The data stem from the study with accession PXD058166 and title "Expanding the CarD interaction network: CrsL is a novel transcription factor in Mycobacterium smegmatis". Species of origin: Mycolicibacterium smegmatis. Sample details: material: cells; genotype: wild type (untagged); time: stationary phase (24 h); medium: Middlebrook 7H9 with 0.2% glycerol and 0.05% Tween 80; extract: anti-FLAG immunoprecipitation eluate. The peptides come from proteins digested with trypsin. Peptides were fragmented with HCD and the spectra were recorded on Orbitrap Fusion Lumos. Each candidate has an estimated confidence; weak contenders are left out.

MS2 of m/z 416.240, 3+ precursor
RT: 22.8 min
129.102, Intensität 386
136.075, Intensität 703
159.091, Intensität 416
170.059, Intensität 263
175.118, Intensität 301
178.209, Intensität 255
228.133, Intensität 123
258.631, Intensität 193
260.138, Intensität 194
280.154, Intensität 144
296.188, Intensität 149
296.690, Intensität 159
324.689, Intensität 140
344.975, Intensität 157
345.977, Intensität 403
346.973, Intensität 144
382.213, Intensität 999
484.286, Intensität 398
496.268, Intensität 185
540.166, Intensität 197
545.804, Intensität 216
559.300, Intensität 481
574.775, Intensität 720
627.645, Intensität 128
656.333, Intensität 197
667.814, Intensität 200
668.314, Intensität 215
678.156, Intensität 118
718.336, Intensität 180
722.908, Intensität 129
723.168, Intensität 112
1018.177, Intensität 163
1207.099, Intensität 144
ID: RVLDGDRFLR, 0.99
Mods: none
Elemental formula: C54H91N19O15
Share of listed intensity explained: 27%
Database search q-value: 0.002
Species: Mycolicibacterium smegmatis
Stretches of unproven order: L3-D4, G5-D6, R7-L9
Fragment assignments: y_1 (175.118); y_4^2+ (296.188); y_6^2+ (382.213); y_8^2+ (496.268); y_9^2+ (545.804); b_4 (484.286); b_6 (656.333)